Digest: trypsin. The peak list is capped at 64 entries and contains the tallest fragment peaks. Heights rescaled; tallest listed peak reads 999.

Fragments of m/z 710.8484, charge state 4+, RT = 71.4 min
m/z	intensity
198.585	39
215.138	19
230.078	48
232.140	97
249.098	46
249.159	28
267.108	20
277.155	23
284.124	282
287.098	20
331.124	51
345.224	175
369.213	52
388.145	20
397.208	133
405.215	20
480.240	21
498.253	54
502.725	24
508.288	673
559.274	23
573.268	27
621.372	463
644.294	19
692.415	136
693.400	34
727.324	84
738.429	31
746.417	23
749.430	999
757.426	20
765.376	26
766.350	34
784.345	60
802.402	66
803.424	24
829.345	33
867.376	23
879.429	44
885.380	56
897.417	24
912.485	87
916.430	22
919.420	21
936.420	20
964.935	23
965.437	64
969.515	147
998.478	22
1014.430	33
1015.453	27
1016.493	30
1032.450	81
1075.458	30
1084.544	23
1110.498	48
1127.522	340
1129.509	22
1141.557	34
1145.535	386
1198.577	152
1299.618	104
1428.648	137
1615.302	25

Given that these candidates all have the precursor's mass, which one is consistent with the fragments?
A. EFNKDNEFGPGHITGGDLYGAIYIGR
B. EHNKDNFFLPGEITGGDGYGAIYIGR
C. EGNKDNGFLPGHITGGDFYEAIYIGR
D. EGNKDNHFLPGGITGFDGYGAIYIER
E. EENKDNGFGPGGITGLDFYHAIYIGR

Choice B (EHNKDNFFLPGEITGGDGYGAIYIGR). b and y ions matched in the spectrum: 10 for A, 21 for B, 7 for C, 1 for D and 6 for E.

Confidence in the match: firm
Fragment matches: internal IT (215.138), internal DN (230.078), y2 (232.140), b2-H2O (249.098), internal IY-CO (249.159), b2 (267.108), internal IY (277.155), internal PGE (284.124), internal GGDG (287.098), internal TGGD (331.124), y3 (345.224), internal LPGE (397.208), internal YGAI (405.215), internal PGEIT (498.253), y4 (508.288), b9^2 (573.268), y5 (621.372), y6 (692.415), y7 (749.430), b7-H2O (867.376), b7 (885.380), y8 (912.485), b17^2 (936.420), b18^2 (964.935), y9 (969.515), b8-H2O (1014.430), b8 (1032.450), y10 (1084.544), b21^2 (1110.498), b9-H2O (1127.522), y11 (1141.557), b9 (1145.535), y12 (1198.577), b11 (1299.618), b12 (1428.648)